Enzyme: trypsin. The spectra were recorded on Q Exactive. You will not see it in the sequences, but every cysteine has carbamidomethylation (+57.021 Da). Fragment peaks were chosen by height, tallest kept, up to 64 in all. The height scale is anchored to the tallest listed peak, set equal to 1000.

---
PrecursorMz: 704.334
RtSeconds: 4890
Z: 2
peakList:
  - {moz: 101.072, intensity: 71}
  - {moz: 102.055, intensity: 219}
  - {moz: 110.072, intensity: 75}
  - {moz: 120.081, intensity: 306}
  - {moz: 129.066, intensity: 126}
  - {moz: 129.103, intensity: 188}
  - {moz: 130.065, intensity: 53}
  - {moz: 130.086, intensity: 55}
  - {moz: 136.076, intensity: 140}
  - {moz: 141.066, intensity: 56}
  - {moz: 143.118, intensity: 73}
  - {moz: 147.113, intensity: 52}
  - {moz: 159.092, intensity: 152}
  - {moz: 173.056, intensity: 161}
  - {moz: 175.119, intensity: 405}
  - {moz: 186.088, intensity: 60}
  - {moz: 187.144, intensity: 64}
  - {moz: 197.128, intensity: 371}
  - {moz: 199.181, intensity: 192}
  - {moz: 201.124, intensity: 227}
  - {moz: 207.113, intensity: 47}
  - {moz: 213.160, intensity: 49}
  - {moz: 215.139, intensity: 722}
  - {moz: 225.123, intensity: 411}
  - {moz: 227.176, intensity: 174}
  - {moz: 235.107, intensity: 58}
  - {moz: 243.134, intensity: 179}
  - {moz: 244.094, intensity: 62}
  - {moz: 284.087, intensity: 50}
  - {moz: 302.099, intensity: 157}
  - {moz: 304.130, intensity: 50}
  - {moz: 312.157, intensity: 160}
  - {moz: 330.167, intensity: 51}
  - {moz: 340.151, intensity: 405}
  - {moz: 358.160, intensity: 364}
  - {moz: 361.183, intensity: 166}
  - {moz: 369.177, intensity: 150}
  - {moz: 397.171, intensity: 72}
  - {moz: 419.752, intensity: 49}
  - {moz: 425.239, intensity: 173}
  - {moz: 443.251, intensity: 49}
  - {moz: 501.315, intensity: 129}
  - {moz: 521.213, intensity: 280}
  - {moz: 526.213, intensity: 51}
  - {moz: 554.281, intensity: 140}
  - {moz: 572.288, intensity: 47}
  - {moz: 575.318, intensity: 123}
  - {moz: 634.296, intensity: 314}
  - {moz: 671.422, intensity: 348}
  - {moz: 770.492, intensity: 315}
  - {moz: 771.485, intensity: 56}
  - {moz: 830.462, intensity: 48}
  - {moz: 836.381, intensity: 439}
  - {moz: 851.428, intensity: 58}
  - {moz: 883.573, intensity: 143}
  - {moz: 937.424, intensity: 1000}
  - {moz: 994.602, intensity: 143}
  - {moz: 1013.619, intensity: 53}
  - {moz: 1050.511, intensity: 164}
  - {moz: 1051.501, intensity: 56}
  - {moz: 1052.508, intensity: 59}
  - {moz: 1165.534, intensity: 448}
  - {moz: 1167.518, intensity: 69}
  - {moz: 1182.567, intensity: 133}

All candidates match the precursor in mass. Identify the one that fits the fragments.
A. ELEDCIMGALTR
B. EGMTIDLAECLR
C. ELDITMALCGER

The answer is C. The number of matched b and y ions is 3 for A, 1 for B and 11 for C.

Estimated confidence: 99%
Matched peaks:
175.119 y1
361.183 y3
521.213 y4
634.296 y5
836.381 y7
937.424 y8
1050.511 y9
1165.534 y10
243.134 b2
358.160 b3
572.288 b5
225.123 b2-H2O
340.151 b3-H2O
554.281 b5-H2O
102.055 a1
215.139 a2
330.167 a3
304.130 int TMA
443.251 int LDIT